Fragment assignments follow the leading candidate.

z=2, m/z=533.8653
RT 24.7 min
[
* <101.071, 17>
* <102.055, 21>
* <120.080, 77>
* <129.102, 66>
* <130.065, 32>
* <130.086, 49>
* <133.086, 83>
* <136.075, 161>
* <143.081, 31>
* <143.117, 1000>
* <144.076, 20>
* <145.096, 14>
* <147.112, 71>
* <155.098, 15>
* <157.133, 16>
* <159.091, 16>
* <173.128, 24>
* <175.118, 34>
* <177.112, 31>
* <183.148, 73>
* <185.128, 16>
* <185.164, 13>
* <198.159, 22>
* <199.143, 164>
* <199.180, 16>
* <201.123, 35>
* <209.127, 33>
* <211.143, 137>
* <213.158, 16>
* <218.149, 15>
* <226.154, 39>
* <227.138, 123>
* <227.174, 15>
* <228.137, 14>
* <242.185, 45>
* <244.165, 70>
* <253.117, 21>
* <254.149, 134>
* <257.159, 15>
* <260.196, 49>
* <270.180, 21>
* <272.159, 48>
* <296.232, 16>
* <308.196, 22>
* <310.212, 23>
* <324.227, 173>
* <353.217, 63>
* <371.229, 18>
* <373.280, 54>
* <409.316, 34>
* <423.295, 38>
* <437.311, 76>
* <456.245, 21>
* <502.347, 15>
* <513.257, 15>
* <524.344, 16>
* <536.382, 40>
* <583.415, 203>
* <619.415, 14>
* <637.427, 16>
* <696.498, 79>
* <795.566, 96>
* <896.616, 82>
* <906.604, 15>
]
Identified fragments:
  147.112 y1
  260.196 y2
  373.280 y3
  583.415 y5
  696.498 y6
  795.566 y7
  896.616 y8
  272.159 b2
  371.229 b3
  129.102 y1-H2O
  130.086 y1-NH3
  242.185 y2-H2O
  254.149 b2-H2O
  353.217 b3-H2O
  143.117 a1
  244.165 a2
  173.128 int TV-CO
  183.148 int LP-CO
  185.164 int VL-CO
  199.180 int LL-CO
  201.123 int TV
  211.143 int LP
  213.158 int VL
  227.174 int LL
  310.212 int VLP
  324.227 int LPL
  423.295 int VLPL
  437.311 int LPLL
Best match: [Carbamidomethyl]-LTVLPLLLK
Conf.: very likely, 90%
Mods: carbamidomethylation on the N-terminus; Calculated monoisotopic mass: 1065.7162 Da; Mass error: -0.1 ppm; Share of listed intensity explained: 68%; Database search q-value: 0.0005; Neutral mass: 1065.716 Da

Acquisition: Cleavage enzyme: trypsin. Acquisition details: instrument Q Exactive HF, fragmentation HCD.